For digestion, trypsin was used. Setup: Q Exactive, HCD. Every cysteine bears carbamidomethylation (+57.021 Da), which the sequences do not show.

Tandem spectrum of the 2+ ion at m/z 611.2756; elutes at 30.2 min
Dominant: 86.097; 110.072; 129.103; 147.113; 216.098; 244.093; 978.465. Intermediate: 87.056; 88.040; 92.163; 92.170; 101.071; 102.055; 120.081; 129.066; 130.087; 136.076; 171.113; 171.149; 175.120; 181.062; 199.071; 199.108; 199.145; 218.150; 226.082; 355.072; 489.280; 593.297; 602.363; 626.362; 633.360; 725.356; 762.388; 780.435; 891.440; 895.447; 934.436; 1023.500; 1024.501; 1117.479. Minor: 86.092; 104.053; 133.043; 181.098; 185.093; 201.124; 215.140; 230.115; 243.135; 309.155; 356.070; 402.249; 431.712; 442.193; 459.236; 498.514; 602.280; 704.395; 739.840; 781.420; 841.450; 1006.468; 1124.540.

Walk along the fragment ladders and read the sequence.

The precursor has m/z 611.2756 and charge 2+, which gives a neutral mass of 1220.537 Da.

Take water plus a proton (19.018) as the start and read the y series from the C-terminus:
y1 175.120: +156.102 = R
y3 402.249: +227.129 = tentatively A + R, or L/I + N, or Q + V, order unknown
y4 489.280: +87.031 = S
y5 602.363: +113.083 = L/I
y6 762.388: +160.025 = C(+57.02)
y7 891.440: +129.052 = E
y8 978.465: +87.025 = S
Between the last y ion and the whole peptide (MH+): 243.08 = tentatively D + Q, or E + N, order unknown

Combined: [gap 243.08]SECLS[gap 227.129]R. These steps give only the mass of each gap. Any L could be I.

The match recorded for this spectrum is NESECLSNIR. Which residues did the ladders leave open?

- NE: calculated 243.086, observed 243.08
- NI: calculated 227.127, observed 227.129
Total: 1220.546 Da calculated, 1220.537 Da from the precursor.

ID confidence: 90%
Ions assigned: 86.097: L/I immonium, 87.056: a1, 102.055: E immonium, 133.043: C(cam) immonium, 175.120: y1, 216.098: a2, 226.082: b2-H2O, 244.093: b2, 402.249: y3, 489.280: y4, 602.280: precursor-H2O++, 602.363: y5, 762.388: y6, 891.440: y7, 978.465: y8